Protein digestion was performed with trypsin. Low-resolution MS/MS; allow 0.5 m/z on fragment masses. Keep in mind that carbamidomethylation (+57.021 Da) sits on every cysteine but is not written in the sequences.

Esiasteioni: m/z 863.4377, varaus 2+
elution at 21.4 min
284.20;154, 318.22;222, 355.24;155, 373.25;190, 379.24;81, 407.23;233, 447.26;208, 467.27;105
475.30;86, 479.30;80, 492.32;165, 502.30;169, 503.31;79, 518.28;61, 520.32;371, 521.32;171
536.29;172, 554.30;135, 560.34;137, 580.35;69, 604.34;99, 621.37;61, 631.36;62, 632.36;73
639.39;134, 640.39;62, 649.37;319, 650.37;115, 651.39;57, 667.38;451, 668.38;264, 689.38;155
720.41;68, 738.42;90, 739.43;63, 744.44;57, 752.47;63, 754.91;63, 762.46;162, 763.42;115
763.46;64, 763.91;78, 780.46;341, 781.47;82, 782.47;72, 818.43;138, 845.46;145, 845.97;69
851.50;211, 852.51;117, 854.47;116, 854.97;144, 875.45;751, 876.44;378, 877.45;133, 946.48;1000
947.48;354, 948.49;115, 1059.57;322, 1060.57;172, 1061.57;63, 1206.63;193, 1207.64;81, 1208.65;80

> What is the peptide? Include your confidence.
#1 ISTAFFIAGEELEGNK (prob. 0.99)

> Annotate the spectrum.
318.22 y3
447.26 y4
560.34 y5
689.38 y6
818.43 y7
875.45 y8
946.48 y9
1059.57 y10
1206.63 y11
373.25 b4
520.32 b5
667.38 b6
780.46 b7
851.50 b8
284.20 b3-H2O
355.24 b4-H2O
502.30 b5-H2O
649.37 b6-H2O
762.46 b7-H2O
492.32 a5
639.39 a6
752.47 a7
854.47 parent-H2O 2+
521.32 b5 M+1
650.37 b6-H2O M+1
781.47 b7 M+1
852.51 b8 M+1
876.44 y8 M+1
947.48 y9 M+1
1060.57 y10 M+1
1207.64 y11 M+1